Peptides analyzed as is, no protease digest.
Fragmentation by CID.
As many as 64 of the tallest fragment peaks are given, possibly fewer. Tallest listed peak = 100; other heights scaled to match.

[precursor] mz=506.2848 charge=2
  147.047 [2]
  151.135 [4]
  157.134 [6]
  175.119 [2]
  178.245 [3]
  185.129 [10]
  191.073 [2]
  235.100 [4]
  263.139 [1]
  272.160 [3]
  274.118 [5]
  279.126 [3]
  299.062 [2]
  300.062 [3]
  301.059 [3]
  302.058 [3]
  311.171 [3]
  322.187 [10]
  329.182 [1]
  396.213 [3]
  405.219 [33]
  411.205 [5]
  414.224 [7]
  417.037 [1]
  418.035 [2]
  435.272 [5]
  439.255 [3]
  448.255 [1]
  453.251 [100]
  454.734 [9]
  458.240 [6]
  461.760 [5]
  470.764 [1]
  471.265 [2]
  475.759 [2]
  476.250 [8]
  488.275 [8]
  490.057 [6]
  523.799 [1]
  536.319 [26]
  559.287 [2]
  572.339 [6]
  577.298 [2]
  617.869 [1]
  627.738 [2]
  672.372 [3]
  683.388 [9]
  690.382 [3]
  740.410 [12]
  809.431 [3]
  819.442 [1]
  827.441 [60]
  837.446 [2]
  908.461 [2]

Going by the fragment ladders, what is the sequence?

Precursor at m/z 506.2848 and 2+, hence neutral mass 1010.555 Da.

Beginning at water plus a proton (19.018), read the y ions from the C-terminus:
y1 175.119: +156.101 = R
y2 322.187: +147.068 = F
y3 435.272: +113.085 = L/I
y4 536.319: +101.047 = T
y5 683.388: +147.069 = F
y6 740.410: +57.022 = G
y7 827.441: +87.031 = S
The gap from the last y ion to the whole peptide (MH+) is 184.12, which corresponds to perhaps A + L/I (order unknown)

b-ion series, N-terminus onward, starting at 1.007 (a proton):
b2 185.129: +184.122 = perhaps A + L/I (order unknown)
b3 272.160: +87.031 = S
b4 329.182: +57.022 = G
b5 476.250: +147.068 = F
b6 577.298: +101.048 = T
b7 690.382: +113.084 = L/I
b8 837.446: +147.064 = F
Last b ion to whole peptide (MH+, less water): 156.11 = R

That gives (184.122 Da)SGFTLFR; these steps do not settle the rest. L is written for L/I.

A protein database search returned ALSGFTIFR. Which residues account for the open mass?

- AL: calculated 184.121, observed 184.122
Total: 1010.555 Da calculated, 1010.555 Da from the precursor.

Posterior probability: 0.99
Fragment assignments:
157.134: a2
175.119: y1
185.129: b2
272.160: b3
311.171: b4-18
322.187: y2
329.182: b4
405.219: y7-18(2+)
414.224: y7(2+)
435.272: y3
448.255: a5
458.240: b5-18
461.760: y8-18(2+)
470.764: y8(2+)
476.250: b5
536.319: y4
559.287: b6-18
577.298: b6
672.372: b7-18
683.388: y5
690.382: b7
740.410: y6
809.431: y7-18
819.442: b8-18
827.441: y7
837.446: b8